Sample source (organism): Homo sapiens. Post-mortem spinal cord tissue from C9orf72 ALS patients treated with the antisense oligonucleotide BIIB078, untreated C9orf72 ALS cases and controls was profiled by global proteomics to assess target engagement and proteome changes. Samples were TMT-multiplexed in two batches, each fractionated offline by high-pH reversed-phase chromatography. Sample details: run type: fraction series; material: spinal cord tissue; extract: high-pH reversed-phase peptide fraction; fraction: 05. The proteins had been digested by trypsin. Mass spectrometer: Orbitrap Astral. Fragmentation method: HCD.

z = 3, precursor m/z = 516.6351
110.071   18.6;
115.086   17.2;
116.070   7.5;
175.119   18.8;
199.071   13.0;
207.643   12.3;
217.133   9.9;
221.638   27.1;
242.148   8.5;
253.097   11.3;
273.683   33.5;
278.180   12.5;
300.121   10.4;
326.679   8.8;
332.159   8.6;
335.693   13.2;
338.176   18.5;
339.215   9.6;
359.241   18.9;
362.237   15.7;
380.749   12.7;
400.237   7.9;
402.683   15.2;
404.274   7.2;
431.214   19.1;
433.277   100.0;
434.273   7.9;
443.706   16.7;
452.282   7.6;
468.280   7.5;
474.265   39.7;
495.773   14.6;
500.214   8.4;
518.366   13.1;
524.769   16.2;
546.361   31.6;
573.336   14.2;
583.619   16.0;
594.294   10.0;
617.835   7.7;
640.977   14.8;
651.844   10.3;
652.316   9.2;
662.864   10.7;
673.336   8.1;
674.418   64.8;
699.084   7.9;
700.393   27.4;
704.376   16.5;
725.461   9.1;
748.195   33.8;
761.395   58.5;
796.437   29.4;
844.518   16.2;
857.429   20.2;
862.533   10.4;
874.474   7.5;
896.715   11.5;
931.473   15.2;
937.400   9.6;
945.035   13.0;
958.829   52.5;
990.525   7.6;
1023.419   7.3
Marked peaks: y1 175.119, y3 359.241, y4 474.265, y5 573.336, y6 704.376, y7 761.395, y8 874.474, b1 362.237, b2 433.277, b3 546.361, b4 674.418, b6 844.518, a3 518.366
Ranked matches:
- [+304.2071]-GALQLGMVDIAR (prob. 99%)
Mods: a TMTpro tag on the N-terminus; Chemical formula: C61[13C]7H119N17[15N]2O19S; Mass error: +0.6 ppm; Explained intensity: 36%; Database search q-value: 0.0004; Protein: Probable E3 ubiquitin-protein ligase HECTD4 (HECTD4, Q9Y4D8); Position in protein: 2284-2295; Organism: Homo sapiens; Residues the ladder does not order: I10-A11